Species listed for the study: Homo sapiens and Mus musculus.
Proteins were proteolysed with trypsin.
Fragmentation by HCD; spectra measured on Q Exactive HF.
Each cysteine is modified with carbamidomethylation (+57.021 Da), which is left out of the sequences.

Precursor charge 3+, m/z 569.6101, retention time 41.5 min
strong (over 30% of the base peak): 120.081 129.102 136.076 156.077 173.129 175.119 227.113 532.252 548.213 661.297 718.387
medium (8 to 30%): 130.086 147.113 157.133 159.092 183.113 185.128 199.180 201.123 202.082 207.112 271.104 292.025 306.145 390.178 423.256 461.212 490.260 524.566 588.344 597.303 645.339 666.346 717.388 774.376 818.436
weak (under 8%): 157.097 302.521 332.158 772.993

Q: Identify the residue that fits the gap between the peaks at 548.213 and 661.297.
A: Gap 113.084: leucine or isoleucine (L/I), residue mass 113.084.

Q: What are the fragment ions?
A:
m/z 156.08: y1+ +H
m/z 227.11: y2+ +A
m/z 390.18: y3+ +Y
m/z 461.21: y4+ +A
m/z 532.25: y5+ +A
m/z 645.34: y6+ +L
m/z 548.21: b4+
m/z 661.30: b5+ +L
m/z 774.38: b6+ +L
m/z 157.13: LA-CO internal
m/z 173.13: LS-CO internal
m/z 183.11: LS-H2O internal
m/z 185.13: LA internal
m/z 201.12: LS internal
m/z 202.08: SN internal
m/z 306.15: AAY internal
m/z 136.08: immonium Y

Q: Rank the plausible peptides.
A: RDM[Oxidation]ELLSNSLAAYAH [0.99]

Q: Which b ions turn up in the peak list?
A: b4, b5 and b6.

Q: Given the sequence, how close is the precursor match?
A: The m/z calculates to 569.6104, so the error is -0.5 ppm.

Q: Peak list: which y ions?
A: y1, y2, y3, y4, y5 and y6.